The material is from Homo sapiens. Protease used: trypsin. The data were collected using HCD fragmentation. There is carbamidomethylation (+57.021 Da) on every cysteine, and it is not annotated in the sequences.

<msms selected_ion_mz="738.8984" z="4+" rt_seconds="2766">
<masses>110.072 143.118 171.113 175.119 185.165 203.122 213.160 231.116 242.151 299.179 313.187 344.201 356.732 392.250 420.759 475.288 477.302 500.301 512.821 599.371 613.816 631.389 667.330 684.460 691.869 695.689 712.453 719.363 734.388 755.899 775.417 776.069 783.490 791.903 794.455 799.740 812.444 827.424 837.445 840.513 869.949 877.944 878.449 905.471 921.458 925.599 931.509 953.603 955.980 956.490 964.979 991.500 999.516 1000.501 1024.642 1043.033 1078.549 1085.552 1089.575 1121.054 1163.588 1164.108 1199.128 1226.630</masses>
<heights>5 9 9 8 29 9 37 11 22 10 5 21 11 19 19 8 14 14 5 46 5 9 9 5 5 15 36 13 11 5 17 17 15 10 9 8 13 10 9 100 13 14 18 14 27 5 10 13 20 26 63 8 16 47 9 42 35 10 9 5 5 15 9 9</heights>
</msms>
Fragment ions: imm(H) (110.072); internal GL-28 (143.118); internal GL (171.113); internal VL-28 (185.165); internal MV-28 (203.122); internal VL (213.160); internal MV (231.116); internal IQ (242.151); internal AGLA (313.187); internal VLM (344.201); b6^2 (356.732); b7^2 (392.250); b8^2 (420.759); y5 (475.288); b9^2 (477.302); b4 (500.301); b10^2 (512.821); b5 (599.371); y11^2 (613.816); y19^3 (667.330); a6 (684.460); b6 (712.453); y13^2 (734.388); y7 (775.417); b7 (783.490); y14^2 (791.903); y15^2 (827.424); b8 (840.513); y16^2 (877.944); y16^2 M+1 (878.449); y17^2 (921.458); a9 (925.599); b9 (953.603); y18-18^2 (955.980); y18^2 (964.979); y19-18^2 (991.500); y19^2 (1000.501); b10 (1024.642); y21^2 (1085.552); y10 (1089.575); y22^2 (1121.054); y11 (1226.630)
First choice: RVLMVLAGLASSTADIQHNTVHYGSALK
Confidence: 99%
PTMs: none; Molecular formula: C129H214N38O39S; Monoisotopic mass: 2951.5651 Da; Source protein: Carbohydrate sulfotransferase 8 (CHST8, Q9H2A9); Residues: 207-234; Organism: Homo sapiens; Order not shown by the fragments: R1-M4, I16-Q17, N19-V21, H22-Y23, G24-K28